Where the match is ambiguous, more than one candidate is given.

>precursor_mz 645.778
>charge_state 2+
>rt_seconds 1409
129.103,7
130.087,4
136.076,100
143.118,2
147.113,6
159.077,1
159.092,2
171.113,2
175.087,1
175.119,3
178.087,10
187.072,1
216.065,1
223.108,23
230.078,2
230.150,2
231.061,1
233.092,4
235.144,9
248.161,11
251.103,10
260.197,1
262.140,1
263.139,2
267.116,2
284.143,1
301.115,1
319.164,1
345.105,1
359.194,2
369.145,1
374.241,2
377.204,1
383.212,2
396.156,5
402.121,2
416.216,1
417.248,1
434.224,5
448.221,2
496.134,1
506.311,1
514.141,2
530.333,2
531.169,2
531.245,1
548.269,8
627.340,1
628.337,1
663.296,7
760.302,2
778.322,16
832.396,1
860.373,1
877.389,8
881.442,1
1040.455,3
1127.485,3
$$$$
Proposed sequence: YSYVDDNGETK
Assignment confidence: 99%
Elemental formula: C55H79N13O23
Theoretical neutral mass: 1289.5412 Da
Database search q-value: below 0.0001
Source protein: DNA-binding protein (hns, B4EXS1)
Taxon: Proteus mirabilis
Neutral mass: 1289.541 Da
Order not fixed by the main ion series: none
Fragment matches: [(147.113, "y1 +K"), (248.161, "y2 +T"), (377.204, "y3 +E"), (434.224, "y4 +G"), (548.269, "y5 +N"), (663.296, "y6 +D"), (778.322, "y7 +D"), (877.389, "y8 +V"), (1040.455, "y9 +Y"), (1127.485, "y10 +S"), (251.103, "b2 +YS"), (129.103, "y1-H2O"), (130.087, "y1-NH3"), (230.150, "y2-H2O"), (359.194, "y3-H2O"), (416.216, "y4-H2O"), (531.245, "y5-NH3"), (233.092, "b2-H2O"), (396.156, "b3-H2O"), (223.108, "a2"), (159.077, "internal-GE-CO"), (187.072, "internal-GE"), (230.078, "internal-DN"), (231.061, "internal-DD"), (235.144, "internal-YV-CO"), (263.139, "internal-YV"), (301.115, "internal-NGE"), (345.105, "internal-DDN"), (136.076, "Imm-Y")]

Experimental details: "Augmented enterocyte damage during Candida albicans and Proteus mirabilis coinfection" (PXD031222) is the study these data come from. Organisms in this study: Candida albicans and Proteus mirabilis HI4320. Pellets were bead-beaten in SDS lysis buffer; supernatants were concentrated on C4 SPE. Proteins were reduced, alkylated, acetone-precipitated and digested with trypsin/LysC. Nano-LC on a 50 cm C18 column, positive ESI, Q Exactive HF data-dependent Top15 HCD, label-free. Sample details: strain: HI4320; medium: KBM cell culture medium; treatment: none (unconditioned medium); time: 5 h. Proteins were proteolysed with trypsin. The measurements were made on Q Exactive HF.